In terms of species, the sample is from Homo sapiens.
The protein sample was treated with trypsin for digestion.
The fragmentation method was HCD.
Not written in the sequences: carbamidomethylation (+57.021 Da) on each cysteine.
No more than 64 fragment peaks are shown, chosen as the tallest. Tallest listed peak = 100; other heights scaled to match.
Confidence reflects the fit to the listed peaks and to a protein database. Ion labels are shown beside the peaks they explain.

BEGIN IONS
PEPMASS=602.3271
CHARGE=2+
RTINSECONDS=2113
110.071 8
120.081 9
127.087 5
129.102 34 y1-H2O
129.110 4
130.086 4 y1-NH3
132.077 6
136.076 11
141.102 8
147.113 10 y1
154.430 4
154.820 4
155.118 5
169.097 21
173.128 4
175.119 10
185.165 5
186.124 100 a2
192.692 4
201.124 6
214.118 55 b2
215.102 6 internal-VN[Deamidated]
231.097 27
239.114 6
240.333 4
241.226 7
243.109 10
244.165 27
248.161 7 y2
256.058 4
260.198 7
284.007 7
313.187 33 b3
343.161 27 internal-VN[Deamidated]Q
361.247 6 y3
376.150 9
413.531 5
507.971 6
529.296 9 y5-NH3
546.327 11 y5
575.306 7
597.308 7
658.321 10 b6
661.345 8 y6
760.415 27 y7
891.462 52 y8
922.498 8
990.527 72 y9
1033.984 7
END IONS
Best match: NVVMVN[Deamidated]QGLTK
Probability: 98%
Modifications: deamidation on N6
Elemental formula: C51H90N14O17S
Theoretical neutral mass: 1202.6329 Da
Matched intensity: 64%
Taxon: Homo sapiens
Residues whose order the peaks leave open: N1-V2, Q7-G8